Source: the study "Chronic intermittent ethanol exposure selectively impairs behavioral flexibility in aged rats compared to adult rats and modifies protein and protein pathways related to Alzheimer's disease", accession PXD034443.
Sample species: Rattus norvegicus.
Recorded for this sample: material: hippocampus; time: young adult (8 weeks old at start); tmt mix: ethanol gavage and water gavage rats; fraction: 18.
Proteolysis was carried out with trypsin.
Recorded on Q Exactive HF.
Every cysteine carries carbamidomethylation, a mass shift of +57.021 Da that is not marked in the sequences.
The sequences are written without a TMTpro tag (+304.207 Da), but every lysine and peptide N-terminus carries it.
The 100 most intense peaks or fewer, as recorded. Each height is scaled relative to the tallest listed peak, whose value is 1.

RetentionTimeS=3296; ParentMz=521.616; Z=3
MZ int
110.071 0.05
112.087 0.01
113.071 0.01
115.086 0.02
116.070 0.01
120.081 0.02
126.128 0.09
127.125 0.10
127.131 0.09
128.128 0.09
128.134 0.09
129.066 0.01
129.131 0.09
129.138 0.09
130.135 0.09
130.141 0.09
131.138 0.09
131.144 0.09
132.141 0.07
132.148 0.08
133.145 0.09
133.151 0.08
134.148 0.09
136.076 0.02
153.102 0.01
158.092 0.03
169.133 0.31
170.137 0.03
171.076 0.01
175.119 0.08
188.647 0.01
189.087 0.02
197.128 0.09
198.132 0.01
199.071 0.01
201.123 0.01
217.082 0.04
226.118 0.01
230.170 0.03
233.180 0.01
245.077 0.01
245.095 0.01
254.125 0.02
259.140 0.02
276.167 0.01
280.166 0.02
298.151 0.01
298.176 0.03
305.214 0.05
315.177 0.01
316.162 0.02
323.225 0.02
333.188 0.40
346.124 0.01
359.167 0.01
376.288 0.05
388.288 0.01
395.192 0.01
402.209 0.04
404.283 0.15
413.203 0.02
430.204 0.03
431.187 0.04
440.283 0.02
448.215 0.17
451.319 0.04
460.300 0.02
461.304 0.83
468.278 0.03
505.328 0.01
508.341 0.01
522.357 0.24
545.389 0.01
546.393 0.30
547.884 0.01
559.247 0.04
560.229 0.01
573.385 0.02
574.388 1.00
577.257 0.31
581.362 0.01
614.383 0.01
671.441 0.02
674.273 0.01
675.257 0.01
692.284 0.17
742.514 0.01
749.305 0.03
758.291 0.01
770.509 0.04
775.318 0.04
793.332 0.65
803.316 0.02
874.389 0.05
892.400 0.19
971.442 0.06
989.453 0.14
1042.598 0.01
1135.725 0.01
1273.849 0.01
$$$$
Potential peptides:
* VGIPVTDEN[Deamidated]GTR (prob. 0.99)
Modified residues: deamidation on N9
Theoretical neutral mass: 1561.8272 Da
Cleavages seen: 11 of 11
From protein: Sideroflexin-1 (Sfxn1, Q63965)
Taxon: Rattus norvegicus
Neutral mass: 1561.826 Da
Marked peaks: 112.087 imm(R-17); 126.128 reporter; 127.125 reporter; 127.131 reporter; 128.128 reporter; 128.134 reporter; 129.131 reporter; 129.138 reporter; 130.135 reporter; 130.141 reporter; 131.138 reporter; 131.144 reporter; 132.141 reporter; 132.148 reporter; 133.145 reporter; 133.151 reporter; 134.148 reporter; 158.092 y1-17; 169.133 int(PV-28); 170.137 int(PV-28) 13C; 175.119 y1; 189.087 int(TD-28); 197.128 int(PV); 198.132 int(PV) 13C; 199.071 int(TD-18); 201.123 int(VT); 217.082 int(TD); 245.077 int(DE); 259.140 y2-17; 276.167 y2; 280.166 int(PVT-18); 298.176 int(PVT); 305.214 whole tag; 315.177 y3-18; 316.162 y3-17; 333.188 y3; 346.124 int(TDE); 376.288 a1; 404.283 b1; 413.203 int(PVTD); 430.204 y4-18; 431.187 y4-17; 448.215 y4; 461.304 b2; 546.393 a3; 559.247 y5-18; 560.229 y5-17; 574.388 b3; 577.257 y5; 671.441 b4; 674.273 y6-18; 675.257 y6-17; 692.284 y6; 742.514 a5; 770.509 b5; 775.318 y7-18; 793.332 y7; 874.389 y8-18; 892.400 y8; 971.442 y9-18; 989.453 y9